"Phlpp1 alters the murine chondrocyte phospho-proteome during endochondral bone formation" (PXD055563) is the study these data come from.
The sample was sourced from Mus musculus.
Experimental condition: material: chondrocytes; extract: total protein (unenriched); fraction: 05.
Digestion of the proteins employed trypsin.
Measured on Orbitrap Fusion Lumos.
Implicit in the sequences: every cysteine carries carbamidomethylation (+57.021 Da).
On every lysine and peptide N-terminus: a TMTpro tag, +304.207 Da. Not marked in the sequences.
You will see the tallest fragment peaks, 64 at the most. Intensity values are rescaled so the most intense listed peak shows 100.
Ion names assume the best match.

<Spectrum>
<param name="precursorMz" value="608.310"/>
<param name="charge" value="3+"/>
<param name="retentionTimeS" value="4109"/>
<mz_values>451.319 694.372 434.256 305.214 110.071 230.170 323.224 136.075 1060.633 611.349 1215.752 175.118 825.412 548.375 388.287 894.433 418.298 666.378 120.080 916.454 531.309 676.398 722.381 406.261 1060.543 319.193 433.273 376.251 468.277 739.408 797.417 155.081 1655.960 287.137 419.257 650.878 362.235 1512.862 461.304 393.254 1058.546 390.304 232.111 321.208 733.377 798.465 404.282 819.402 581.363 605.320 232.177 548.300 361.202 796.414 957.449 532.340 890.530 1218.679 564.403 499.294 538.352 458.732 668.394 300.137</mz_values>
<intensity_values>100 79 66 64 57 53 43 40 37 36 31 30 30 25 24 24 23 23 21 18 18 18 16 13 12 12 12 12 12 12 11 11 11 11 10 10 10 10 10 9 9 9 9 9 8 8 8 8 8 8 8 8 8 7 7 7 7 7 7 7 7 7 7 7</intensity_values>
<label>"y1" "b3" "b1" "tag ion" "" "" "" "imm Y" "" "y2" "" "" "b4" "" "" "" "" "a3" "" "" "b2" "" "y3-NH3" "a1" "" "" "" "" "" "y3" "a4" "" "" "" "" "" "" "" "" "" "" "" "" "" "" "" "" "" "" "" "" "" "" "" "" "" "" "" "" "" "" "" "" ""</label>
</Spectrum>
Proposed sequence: EPYMCVQCK
Match confidence: 99%
Modified residues: only the fixed ones | Backbone bonds with an ion: 7 of 8 | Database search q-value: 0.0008 | Protein match: Transcriptional repressor p66 alpha (Gatad2a, Q8CHY6) | Protein positions: 412-420 | Protein's organism: Mus musculus | Precursor neutral mass: 1821.908 Da